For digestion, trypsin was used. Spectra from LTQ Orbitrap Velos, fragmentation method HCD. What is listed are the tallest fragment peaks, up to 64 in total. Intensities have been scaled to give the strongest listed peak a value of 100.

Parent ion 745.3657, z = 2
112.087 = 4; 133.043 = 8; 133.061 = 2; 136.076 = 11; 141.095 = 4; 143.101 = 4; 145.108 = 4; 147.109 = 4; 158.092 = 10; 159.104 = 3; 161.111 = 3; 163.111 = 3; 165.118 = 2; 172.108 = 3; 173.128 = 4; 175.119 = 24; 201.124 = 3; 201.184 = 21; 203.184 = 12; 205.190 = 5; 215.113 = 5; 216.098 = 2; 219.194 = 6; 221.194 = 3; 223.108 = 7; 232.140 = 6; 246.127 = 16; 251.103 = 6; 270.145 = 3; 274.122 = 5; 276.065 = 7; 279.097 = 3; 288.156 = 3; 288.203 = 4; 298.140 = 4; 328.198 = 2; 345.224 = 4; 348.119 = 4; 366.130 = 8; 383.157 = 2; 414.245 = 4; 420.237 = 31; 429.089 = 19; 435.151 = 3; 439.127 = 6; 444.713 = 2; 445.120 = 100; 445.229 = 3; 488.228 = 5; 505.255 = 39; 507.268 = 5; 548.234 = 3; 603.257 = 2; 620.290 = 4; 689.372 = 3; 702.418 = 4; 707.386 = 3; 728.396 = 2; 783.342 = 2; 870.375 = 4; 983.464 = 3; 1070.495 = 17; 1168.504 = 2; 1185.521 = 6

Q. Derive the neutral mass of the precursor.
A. It is 1488.717 Da, since (m/z − 1.00728) × 2 gives that value.

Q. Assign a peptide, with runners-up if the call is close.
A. [iTRAQ8plex]-N[Deamidated]SLSYDC[Carbamidomethyl]IGR
Match confidence: 0.99

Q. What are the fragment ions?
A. 112.09 -> immonium R-NH3, 133.04 -> immonium C(cam), 136.08 -> immonium Y, 158.09 -> y1-NH3, 175.12 -> y1, 215.11 -> y2-NH3, 232.14 -> y2, 270.15 -> internal SLS-H2O, 288.16 -> internal SLS, 328.20 -> y3-NH3, 345.22 -> y3, 348.12 -> internal SYD-H2O, 366.13 -> internal SYD, 420.24 -> b1, 439.13 -> internal YDC[Carbamidomethyl], 488.23 -> y4-NH3, 505.26 -> y4, 507.27 -> b2, 603.26 -> y5-NH3, 620.29 -> y5, 689.37 -> b4-H2O, 707.39 -> b4, 783.34 -> y6, 870.38 -> y7, 983.46 -> y8, 1070.50 -> y9

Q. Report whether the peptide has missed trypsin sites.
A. None were missed.

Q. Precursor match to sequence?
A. Expected m/z 745.3666; deviation -1.1 ppm.